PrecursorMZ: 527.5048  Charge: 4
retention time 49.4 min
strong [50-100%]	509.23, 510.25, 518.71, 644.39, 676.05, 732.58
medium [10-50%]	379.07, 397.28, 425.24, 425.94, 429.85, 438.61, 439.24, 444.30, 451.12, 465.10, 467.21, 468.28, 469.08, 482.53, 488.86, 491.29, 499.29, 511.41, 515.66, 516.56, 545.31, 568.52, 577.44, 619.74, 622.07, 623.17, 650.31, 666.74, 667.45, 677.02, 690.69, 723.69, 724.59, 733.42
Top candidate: ASEVSAVLSEHGFSEM(ox)SVPK
Confidence in the match: good, 90%
Alternative assignments: n/a
Mods: oxidation on M16
Monoisotopic mass: 2105.9939 Da
Precursor error: -1.8 ppm
Explained intensity: 27%
Residues whose order the peaks leave open: A1-A6, S9-E15, M16-K20
Fragment assignments: 577.44 -> y5, 676.05 -> y12++, 732.58 -> y13++, 488.86 -> y13+++, 545.31 -> b6, 644.39 -> b7

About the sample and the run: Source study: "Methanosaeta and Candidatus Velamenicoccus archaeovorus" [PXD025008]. The peptides result from digestion with trypsin. The instrument was LTQ Orbitrap Velos, and the fragmentation method was CID. The fragment scans are low resolution (about ±0.5 m/z).